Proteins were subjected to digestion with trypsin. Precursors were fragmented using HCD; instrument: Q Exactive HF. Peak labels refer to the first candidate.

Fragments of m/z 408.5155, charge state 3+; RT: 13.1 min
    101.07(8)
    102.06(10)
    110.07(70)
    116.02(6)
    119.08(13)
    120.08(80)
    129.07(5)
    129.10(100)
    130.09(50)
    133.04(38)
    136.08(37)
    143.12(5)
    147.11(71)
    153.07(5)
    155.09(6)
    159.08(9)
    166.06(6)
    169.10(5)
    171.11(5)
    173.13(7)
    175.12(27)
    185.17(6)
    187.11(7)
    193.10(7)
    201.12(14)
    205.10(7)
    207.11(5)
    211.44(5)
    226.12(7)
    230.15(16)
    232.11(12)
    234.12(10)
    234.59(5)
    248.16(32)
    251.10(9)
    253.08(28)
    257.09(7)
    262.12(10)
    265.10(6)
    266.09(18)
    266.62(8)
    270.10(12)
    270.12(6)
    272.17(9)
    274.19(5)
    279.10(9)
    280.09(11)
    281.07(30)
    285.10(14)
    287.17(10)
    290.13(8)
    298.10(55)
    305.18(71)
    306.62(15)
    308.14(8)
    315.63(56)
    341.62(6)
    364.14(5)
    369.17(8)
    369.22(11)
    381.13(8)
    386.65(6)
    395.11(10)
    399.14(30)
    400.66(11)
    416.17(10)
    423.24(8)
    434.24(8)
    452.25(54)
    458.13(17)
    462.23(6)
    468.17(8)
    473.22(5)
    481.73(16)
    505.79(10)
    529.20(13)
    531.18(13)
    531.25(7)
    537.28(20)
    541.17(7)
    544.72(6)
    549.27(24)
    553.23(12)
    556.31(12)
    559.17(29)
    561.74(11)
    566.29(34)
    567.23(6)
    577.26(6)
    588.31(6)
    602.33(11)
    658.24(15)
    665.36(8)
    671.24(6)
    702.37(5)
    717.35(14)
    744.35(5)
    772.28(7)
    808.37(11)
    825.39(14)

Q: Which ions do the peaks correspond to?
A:
y(1) +K: 147.11
y(2) +T: 248.16
y(3) +G: 305.18
y(4) +F: 452.25
y(5) +N: 566.29
y(6) +V: 665.36
y(7) +C(cam): 825.39
y(8)++ +H: 481.73
y(9)++ +C(cam): 561.74
b(3) +TC(cam)H: 399.14
b(4) +C(cam): 559.17
b(4)++: 280.09
b(5) +V: 658.24
b(6) +N: 772.28
b(6)++: 386.65
y(1)-H2O: 129.10
y(1)-NH3: 130.09
y(2)-H2O: 230.15
y(3)-H2O: 287.17
y(4)-H2O: 434.24
y(5)-NH3: 549.27
y(7)-NH3: 808.37
y(8)-NH3++: 473.22
y(9)-NH3++: 553.23
b(3)-H2O: 381.13
b(4)-H2O: 541.17
a(4): 531.18
internal GT: 159.08
internal FG: 205.10
internal NF-CO: 234.12
internal NF: 262.12
internal C(cam)H-CO: 270.10
internal C(cam)H: 298.10
internal C(cam)HC(cam): 458.13
imm H: 110.07
imm F: 120.08
imm C(cam): 133.04

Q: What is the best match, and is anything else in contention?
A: TC(cam)HC(cam)VNFGTK
How sure: 0.99

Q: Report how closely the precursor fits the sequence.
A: Computed m/z 408.5147, giving +1.9 ppm error.